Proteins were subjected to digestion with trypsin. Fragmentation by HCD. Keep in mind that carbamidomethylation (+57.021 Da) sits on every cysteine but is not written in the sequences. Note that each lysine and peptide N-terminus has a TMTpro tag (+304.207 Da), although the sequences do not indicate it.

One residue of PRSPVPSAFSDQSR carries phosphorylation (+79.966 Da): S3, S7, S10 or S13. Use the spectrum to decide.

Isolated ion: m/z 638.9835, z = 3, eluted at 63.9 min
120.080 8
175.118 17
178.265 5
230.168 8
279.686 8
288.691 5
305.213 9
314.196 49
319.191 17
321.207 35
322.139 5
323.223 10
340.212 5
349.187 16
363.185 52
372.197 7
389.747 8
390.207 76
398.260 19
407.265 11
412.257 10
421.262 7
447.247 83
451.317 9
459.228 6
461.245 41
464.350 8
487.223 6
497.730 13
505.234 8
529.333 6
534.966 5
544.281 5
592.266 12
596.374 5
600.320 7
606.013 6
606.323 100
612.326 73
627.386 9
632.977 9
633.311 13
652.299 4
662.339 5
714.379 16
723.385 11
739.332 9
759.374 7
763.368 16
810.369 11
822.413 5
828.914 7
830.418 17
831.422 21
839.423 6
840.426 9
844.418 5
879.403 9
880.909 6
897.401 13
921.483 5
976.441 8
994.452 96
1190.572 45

Modification at S3 explains b3++ at 363.185, y9 at 994.452 and y11 at 1190.572; modification at S7 does not. Ion evidence (b3++ at 363.185, y9 at 994.452 and y11 at 1190.572) fits S3, not S10. S3 fits b3++ at 363.185, y3 at 390.207 and y9 at 994.452; the alternative, S13, fails to. The answer is S3, corresponding to PRS[Phospho]PVPSAFSDQSR.

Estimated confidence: 99%
Marked peaks: 120.080 Imm-F, 175.118 y1, 279.686 b2++, 305.213 intact tag, 314.196 b3-H3PO4++, 363.185 b3++, 372.197 y3-H2O, 390.207 y3, 412.257 b5-H3PO4++, 461.245 b5++, 487.223 y4-H2O, 497.730 y9++, 505.234 y4, 544.281 b7-H2O++, 592.266 y5, 606.323 precursor-H3PO4+++, 627.386 b3-H3PO4, 632.977 precursor-H2O+++, 633.311 precursor-NH3+++, 662.339 b9++, 714.379 b11-H3PO4++, 739.332 y6, 763.368 b11++, 810.369 y7, 822.413 b4, 897.401 y8, 921.483 b5, 976.441 y9-H2O, 994.452 y9, 1190.572 y11